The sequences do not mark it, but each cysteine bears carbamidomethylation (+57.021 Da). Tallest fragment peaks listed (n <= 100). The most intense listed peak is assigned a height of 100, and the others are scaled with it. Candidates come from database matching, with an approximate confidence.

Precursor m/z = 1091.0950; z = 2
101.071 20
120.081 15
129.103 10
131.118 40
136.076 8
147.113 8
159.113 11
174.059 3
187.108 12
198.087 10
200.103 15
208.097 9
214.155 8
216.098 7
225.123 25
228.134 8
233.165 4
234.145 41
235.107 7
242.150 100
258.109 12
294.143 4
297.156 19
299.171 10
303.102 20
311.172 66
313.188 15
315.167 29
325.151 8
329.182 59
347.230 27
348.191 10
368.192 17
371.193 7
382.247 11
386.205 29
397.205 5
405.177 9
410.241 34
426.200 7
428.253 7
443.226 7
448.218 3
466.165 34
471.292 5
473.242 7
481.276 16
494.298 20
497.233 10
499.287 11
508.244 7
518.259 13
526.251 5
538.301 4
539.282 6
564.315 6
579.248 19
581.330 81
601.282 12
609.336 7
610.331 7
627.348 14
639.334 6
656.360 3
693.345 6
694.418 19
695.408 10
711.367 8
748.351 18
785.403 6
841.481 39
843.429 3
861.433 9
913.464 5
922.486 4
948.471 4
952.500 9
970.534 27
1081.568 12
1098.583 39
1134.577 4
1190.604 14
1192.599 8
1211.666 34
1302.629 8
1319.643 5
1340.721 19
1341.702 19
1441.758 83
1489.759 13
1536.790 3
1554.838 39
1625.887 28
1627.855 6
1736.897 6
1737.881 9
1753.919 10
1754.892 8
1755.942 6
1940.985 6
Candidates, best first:
#1 LQSVQALTEIQEFISFISK, 99%
Mods: none
Calculated mass: 2180.1729 Da
Precursor mass error: +1.2 ppm
Share of listed intensity explained: 68%
Protein match: DNA-dependent protein kinase catalytic subunit (PRKDC, P78527)
Location: 3129-3147
Organism: Homo sapiens
Measured neutral mass: 2180.175 Da
Peaks accounted for: 101.071 = imm. Q, 120.081 = imm. F, 129.103 = y(1)-18, 147.113 = y(1), 159.113 = SV-28 internal, 187.108 = SV internal, 198.087 = QS-18 internal, 200.103 = QA internal, 214.155 = a(2), 216.098 = QS internal, 225.123 = b(2)-17, 228.134 = VQ internal, 234.145 = y(2), 235.107 = SF internal, 242.150 = b(2), 258.109 = QE internal, 297.156 = QSV-18 internal, 299.171 = VQA internal, 311.172 = b(3)-18, 313.188 = QAL internal, 315.167 = QSV internal, 329.182 = b(3), 347.230 = y(3), 348.191 = FIS internal, 371.193 = EIQ internal, 386.205 = SVQA internal, 405.177 = QEF internal, 410.241 = b(4)-18, 428.253 = b(4), 443.226 = QSVQ internal, 494.298 = y(4), 518.259 = IQEF internal, 538.301 = b(5)-18, 539.282 = b(5)-17, 581.330 = y(5), 609.336 = b(6)-18, 627.348 = b(6), 694.418 = y(6), 841.481 = b(8), 952.500 = b(9)-18, 1081.568 = y(9)-17, 1098.583 = y(9), 1211.666 = b(11), 1340.721 = b(12), 1441.758 = y(12), 1554.838 = y(13), 1625.887 = y(14), 1736.897 = y(15)-17

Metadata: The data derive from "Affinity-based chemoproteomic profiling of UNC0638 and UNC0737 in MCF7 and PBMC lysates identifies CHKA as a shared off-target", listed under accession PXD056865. Sample: Homo sapiens. Affinity-based chemoproteomics was used to find protein targets of the G9a/GLP inhibitor UNC0638 and its inactive control UNC0737. A biotinylated UNC0638 analogue on streptavidin beads enriched binders from MCF7 or PBMC lysates pre-incubated with DMSO, UNC0638 or UNC0737 as competitors. Experimental condition: strain: MCF7; material: whole cell lysate; extract: affinity pull-down on immobilised UNC0965 (biotinylated UNC0638). Enzyme: trypsin. MS instrument: Q Exactive. Fragment peaks have been charge-reduced to 1+ wherever their charge could be determined.